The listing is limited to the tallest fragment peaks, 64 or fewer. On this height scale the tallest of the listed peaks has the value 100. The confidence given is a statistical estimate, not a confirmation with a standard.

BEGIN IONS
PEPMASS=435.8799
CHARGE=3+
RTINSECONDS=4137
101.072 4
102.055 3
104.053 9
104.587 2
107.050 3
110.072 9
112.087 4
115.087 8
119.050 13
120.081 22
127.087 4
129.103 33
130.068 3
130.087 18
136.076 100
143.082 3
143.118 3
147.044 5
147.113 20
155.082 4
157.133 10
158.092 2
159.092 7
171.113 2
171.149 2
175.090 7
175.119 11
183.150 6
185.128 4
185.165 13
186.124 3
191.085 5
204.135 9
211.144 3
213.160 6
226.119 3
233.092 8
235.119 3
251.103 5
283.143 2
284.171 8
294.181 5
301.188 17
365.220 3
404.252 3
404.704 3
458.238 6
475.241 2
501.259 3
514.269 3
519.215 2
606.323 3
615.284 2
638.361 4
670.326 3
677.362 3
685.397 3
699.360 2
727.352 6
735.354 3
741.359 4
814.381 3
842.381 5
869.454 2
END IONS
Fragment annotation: [(147.113, "y1"), (204.135, "y2"), (301.188, "y3"), (514.269, "y9(2+)"), (129.103, "y1-H2O"), (130.087, "y1-NH3"), (186.124, "y2-H2O"), (251.103, "a2"), (501.259, "GTWR internal"), (102.055, "immonium E"), (112.087, "immonium R-NH3"), (136.076, "immonium Y"), (159.092, "immonium W")]
Call: YDGTWRPEPGK, firm, 99%
PTMs: none; Elemental formula: C59H84N16O18; Monoisotopic mass: 1304.6149 Da; Precursor mass error: +2.2 ppm; Matched intensity: 47%; Bond coverage: 4 of 10; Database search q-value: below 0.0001; Taxon: Bordetella bronchiseptica; Precursor neutral mass: 1304.618 Da; Order not shown by the fragments: Y1-D2, G3-E8

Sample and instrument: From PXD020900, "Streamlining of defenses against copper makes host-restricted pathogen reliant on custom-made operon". Sample origin: Bordetella bronchiseptica. Proteins were cut into peptides with trypsin. The data come from Q Exactive.